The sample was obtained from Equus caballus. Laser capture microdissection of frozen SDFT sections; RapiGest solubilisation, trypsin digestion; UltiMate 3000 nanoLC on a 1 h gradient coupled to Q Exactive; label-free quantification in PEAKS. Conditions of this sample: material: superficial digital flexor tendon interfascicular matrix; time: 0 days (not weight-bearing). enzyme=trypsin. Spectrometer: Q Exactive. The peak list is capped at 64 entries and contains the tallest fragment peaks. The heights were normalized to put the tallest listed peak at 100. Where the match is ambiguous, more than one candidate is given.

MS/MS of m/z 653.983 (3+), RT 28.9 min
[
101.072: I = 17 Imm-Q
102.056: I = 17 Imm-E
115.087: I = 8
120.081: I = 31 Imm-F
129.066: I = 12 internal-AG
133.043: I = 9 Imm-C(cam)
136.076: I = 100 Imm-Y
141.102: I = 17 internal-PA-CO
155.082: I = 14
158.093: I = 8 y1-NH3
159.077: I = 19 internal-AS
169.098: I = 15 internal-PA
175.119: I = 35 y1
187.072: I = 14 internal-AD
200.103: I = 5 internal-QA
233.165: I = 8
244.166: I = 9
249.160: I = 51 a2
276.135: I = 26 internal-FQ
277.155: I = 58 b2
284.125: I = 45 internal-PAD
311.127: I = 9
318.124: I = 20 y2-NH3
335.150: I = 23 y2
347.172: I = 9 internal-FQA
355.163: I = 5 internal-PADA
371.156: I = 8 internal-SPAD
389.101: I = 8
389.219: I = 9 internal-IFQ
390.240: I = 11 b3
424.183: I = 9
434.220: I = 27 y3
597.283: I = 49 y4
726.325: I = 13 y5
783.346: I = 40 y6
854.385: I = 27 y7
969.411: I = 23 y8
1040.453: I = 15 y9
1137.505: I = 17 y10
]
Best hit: LYIFQASPADAGEYVC(+57.02)R (99%)
Mods: carbamidomethylation on C16 | Calculated mass: 1958.9196 Da | Matched intensity: 92% | Bond coverage: 12 of 16 | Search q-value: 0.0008 | Protein: Basement membrane-specific heparan sulfate proteoglycan core protein (HSPG2, F7DMY7) | Taxon: Equus caballus | Precursor neutral mass: 1958.927 Da